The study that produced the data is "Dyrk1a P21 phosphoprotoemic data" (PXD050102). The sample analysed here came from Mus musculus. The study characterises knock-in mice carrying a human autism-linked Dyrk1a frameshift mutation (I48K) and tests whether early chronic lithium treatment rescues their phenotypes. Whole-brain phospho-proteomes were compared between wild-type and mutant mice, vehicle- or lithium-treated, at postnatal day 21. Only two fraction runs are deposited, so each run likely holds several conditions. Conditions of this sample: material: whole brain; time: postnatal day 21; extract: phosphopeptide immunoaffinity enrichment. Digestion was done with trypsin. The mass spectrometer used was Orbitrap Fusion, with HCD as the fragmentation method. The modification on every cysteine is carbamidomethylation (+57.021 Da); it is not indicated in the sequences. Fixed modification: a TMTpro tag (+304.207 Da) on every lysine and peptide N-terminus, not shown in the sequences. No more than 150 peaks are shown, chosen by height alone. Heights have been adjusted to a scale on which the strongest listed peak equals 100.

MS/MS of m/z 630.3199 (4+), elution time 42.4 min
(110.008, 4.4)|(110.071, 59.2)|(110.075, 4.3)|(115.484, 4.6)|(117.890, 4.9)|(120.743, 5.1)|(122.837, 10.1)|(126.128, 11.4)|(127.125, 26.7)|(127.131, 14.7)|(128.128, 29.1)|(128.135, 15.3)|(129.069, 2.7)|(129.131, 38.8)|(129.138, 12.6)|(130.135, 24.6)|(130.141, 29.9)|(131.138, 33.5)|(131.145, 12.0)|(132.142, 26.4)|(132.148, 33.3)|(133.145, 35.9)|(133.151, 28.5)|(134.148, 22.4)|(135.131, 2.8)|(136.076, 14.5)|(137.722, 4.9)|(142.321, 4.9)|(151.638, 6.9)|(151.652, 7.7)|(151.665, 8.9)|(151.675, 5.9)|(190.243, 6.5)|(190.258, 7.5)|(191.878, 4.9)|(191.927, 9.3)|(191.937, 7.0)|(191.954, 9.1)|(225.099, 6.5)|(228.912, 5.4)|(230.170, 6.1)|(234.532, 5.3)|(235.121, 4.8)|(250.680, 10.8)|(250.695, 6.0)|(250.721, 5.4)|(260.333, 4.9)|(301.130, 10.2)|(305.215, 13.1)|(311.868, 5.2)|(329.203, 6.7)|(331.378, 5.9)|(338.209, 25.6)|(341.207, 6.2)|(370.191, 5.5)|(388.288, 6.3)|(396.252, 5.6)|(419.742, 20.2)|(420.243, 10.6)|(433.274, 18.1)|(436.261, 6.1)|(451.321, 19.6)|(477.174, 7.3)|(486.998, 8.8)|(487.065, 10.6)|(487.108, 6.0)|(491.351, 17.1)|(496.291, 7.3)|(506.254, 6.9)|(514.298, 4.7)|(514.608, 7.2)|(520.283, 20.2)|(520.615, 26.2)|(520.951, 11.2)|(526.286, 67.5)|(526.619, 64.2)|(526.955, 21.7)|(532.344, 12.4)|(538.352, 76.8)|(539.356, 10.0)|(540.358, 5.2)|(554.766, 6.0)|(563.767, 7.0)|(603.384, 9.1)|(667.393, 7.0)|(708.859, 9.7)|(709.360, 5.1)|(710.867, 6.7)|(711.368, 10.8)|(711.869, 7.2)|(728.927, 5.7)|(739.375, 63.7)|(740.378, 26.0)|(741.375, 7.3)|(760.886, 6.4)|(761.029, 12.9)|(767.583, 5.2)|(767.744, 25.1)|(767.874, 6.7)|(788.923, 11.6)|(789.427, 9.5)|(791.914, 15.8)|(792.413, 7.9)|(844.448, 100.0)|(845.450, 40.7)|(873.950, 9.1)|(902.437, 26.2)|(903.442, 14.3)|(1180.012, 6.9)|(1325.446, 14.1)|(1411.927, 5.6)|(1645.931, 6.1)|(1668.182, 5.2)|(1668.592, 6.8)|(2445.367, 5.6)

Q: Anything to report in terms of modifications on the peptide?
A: Yes, list phosphorylation on S5.

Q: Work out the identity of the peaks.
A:
y1	451.321
y2	538.352
y3(2+)	338.209
y4(2+)	419.742
y10(2+)	788.923
y10(3+)	526.286
b1	433.274
b2	532.344
b3	603.384
y3-H2O(2+)	329.203
b6-H3PO4	844.448
b12-H3PO4(2+)	791.914
int(HS)	225.099
int(YH)	301.130
int(PRLE)	496.291
int(PRLEQD)	739.375
immonium H	110.071
immonium Y	136.076
tag ion	305.215
tag reporter	126.128
tag reporter	127.125
tag reporter	127.131
tag reporter	128.128
tag reporter	128.135
tag reporter	129.131
tag reporter	129.138
tag reporter	130.135
tag reporter	130.141
tag reporter	131.138
tag reporter	131.145
tag reporter	132.142
tag reporter	132.148
tag reporter	133.145
tag reporter	133.151
tag reporter	134.148
y4(2+) iso1	420.243
y10(3+) iso1	526.619
y10(3+) iso2	526.955
y2 iso1	539.356
y2 iso2	540.358
int(PRLEQD) iso1	740.378
int(PRLEQD) iso2	741.375
y10(2+) iso1	789.427
b12-H3PO4(2+) iso1	792.413
b6-H3PO4 iso1	845.450

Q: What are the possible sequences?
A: QVAGS(+79.97)DPRLEQDYHSK 99%

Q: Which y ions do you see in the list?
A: y1, y2, y3, y4 and y10.

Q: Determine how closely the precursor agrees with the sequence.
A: -0.2 ppm, based on a calculated m/z of 630.3200.